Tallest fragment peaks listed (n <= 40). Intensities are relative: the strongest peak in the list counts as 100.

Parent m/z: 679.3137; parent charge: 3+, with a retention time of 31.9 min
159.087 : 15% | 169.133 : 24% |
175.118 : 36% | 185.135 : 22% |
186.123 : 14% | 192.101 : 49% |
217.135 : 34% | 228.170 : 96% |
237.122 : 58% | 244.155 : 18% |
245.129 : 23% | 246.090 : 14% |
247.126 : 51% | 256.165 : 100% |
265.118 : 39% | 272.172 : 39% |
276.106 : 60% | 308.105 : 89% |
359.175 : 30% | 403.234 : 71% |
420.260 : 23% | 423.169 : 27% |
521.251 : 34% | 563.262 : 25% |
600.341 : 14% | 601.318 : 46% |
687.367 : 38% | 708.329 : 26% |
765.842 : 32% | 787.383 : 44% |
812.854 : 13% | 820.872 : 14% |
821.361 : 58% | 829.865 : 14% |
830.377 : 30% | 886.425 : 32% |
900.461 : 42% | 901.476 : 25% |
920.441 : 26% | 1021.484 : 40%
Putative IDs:
#1 YTIQDADAHTNWVSC(+57.02)VR (99%)
Modified residues: carbamidomethylation on C15 | Error: -1.2 ppm | Matched intensity: 25% | Bonds covered: 8 of 16 | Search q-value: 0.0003 | Order not fixed by the main ion series: Y1-T2, A6-H9, N11-V13, S14-V16
Explained peaks:
159.087 : 15% ? | 169.133 : 24% ? |
175.118 : 36% y1 | 185.135 : 22% ? |
186.123 : 14% ? | 192.101 : 49% ? |
217.135 : 34% ? | 228.170 : 96% ? |
237.122 : 58% a2 | 244.155 : 18% ? |
245.129 : 23% ? | 246.090 : 14% ? |
247.126 : 51% ? | 256.165 : 100% ? |
265.118 : 39% b2 | 272.172 : 39% ? |
276.106 : 60% ? | 308.105 : 89% ? |
359.175 : 30% ? | 403.234 : 71% ? |
420.260 : 23% ? | 423.169 : 27% ? |
521.251 : 34% y4 | 563.262 : 25% ? |
600.341 : 14% ? | 601.318 : 46% ? |
687.367 : 38% ? | 708.329 : 26% y12^2 |
765.842 : 32% y13^2 | 787.383 : 44% ? |
812.854 : 13% ? | 820.872 : 14% y14-H2O^2 |
821.361 : 58% y14-NH3^2 | 829.865 : 14% y14^2 |
830.377 : 30% ? | 886.425 : 32% ? |
900.461 : 42% ? | 901.476 : 25% ? |
920.441 : 26% y7 | 1021.484 : 40% y8

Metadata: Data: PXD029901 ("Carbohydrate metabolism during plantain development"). Sampled organism(s): Musa AAB Group. Recorded for this sample: material: fruit pulp; extract: phenol extraction, ammonium acetate precipitation, tryptic digest. The proteins were cleaved with trypsin. MS used: Q Exactive.